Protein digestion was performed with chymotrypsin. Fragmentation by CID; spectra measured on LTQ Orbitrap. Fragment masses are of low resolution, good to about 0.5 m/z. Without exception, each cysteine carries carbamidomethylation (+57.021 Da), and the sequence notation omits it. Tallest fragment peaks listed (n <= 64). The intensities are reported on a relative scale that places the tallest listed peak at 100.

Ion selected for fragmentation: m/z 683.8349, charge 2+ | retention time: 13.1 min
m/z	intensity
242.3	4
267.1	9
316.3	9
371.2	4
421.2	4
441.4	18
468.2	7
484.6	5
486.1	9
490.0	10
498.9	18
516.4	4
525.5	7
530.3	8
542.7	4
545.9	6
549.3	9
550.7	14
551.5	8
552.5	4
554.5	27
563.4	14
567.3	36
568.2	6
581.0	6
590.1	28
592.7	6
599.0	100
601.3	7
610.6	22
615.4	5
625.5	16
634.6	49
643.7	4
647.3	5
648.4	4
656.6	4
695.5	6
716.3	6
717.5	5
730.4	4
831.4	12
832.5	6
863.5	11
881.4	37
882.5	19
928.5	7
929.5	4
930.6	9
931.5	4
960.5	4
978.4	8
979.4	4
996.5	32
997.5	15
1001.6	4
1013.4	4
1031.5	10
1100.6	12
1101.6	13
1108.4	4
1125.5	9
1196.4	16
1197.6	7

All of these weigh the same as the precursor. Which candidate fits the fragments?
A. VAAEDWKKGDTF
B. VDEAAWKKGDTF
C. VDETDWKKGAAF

Best fit: A

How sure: very high, 99%
Peak labels: y10++ (599.0) | y11++ (634.6) | y7 (881.4) | y5 (567.3) | y8 (996.5) | y7 M+1 (882.5) | y8++ (498.9) | y7++ (441.4) | y10 (1196.4) | y11-H2O++ (625.5) | y8 M+1 (997.5) | y9++ (563.4) | b10 (1100.6) | y7-H2O (863.5) | y9 (1125.5) | b5 (486.1) | y5-H2O (549.3) | y2 (267.1) | y8-H2O (978.4) | b5-H2O (468.2) | b8 (928.5) | y10 M+1 (1197.6) | y6 (695.5) | y5 M+1 (568.2) | b4 (371.2) | y4-H2O (421.2) | y9-NH3 (1108.4) | b8 M+1 (929.5) | b3 (242.3)